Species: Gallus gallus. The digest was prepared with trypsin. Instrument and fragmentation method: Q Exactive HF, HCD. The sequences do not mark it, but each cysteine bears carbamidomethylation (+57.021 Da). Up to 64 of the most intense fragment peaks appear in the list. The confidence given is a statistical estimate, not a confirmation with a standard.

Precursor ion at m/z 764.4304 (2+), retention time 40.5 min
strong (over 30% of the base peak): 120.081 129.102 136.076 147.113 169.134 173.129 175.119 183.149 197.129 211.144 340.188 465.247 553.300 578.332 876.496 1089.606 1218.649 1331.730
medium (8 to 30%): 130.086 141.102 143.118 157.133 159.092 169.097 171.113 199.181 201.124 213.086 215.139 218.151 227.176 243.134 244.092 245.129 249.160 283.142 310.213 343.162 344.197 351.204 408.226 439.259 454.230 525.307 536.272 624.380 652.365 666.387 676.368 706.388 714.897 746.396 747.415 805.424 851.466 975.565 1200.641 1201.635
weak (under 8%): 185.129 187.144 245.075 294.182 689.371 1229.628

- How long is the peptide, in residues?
  The peptide has 15 residues.

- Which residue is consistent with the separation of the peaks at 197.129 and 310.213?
  Between the peaks lies a gap of 113.084, matching leucine or isoleucine (L/I), for which the residue mass is 113.084.

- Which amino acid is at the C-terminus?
  K = lysine.

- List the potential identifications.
  VPIENVLGQIGGGFK
Match probability: 99%

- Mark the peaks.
  147.113,y(1)
294.182,y(2)
351.204,y(3)
408.226,y(4)
465.247,y(5)
578.332,y(6)
706.388,y(7)
876.496,y(9)
975.565,y(10)
1089.606,y(11)
1218.649,y(12)
1331.730,y(13)
714.897,y(14)²⁺
197.129,b(2)
310.213,b(3)
439.259,b(4)
553.300,b(5)
652.365,b(6)
129.102,y(1)-H2O
130.086,y(1)-NH3
689.371,y(7)-NH3
1200.641,y(12)-H2O
1201.635,y(12)-NH3
536.272,b(5)-NH3
169.134,a(2)
525.307,a(5)
143.118,int LG-CO
171.113,int LG
183.149,int PI-CO
211.144,int PI
215.139,int IE-CO
243.134,int IE
244.092,int EN
340.188,int PIE
343.162,int ENV
454.230,int PIEN
666.387,int PIENVL
120.081,F immonium